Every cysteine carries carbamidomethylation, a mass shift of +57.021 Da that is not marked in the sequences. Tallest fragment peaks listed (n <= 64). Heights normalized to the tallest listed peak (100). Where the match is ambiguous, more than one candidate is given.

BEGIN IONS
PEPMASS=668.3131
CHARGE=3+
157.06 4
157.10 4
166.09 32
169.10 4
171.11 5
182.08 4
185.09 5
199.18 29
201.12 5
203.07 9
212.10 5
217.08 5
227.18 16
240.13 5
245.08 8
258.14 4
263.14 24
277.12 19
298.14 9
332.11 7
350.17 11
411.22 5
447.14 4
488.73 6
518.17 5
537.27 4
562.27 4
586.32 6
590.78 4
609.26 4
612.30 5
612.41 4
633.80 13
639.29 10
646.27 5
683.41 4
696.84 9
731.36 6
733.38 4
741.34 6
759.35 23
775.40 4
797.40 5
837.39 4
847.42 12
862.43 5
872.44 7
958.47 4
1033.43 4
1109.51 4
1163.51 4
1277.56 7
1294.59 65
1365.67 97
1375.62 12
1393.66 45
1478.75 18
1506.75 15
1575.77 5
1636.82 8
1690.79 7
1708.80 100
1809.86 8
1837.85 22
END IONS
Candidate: YGRAQRDEFGNVISDEF, probability 99%
PTMs: none
Monoisotopic mass: 2001.9181 Da
Precursor error: -0.3 ppm
Backbone bonds with an ion: 10 of 16
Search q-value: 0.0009
Protein: Mitochondrial import inner membrane translocase subunit TIM50 (scpl-4, Q22647)
Taxon: Caenorhabditis elegans
Stretches of unproven order: Y1-D7
What each peak is: y1 at 166.09, internal IS at 201.12, internal SD at 203.07, internal DE-28 at 217.08, internal DE at 245.08, y2-18 at 277.12, internal SDE at 332.11, b8^2 at 488.73, b9^2 at 562.27, b10^2 at 590.78, b11-17^2 at 639.29, b14^2 at 797.40, b7 at 847.42, b11-17 at 1277.56, b11 at 1294.59, a12 at 1365.67, b12 at 1393.66, a13 at 1478.75, b13 at 1506.75, b14-18 at 1575.77, b15-18 at 1690.79, b15 at 1708.80, a16 at 1809.86, b16 at 1837.85

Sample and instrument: The material is from Caenorhabditis elegans. Sample details: strain: syp-4::ha(ie29); gfp::cosa-1(meIs8); genotype: HA-tagged SYP-4, GFP-tagged COSA-1; material: meiotic nuclei from germline; time: young adult (48 hours after L1); medium: peptone-enriched nematode growth medium with E. coli OP50; treatment: bait: anti-HA antibody (SYP-4::HA); extract: anti-HA immunoprecipitation, in-gel digestion. Cleaved with chymotrypsin.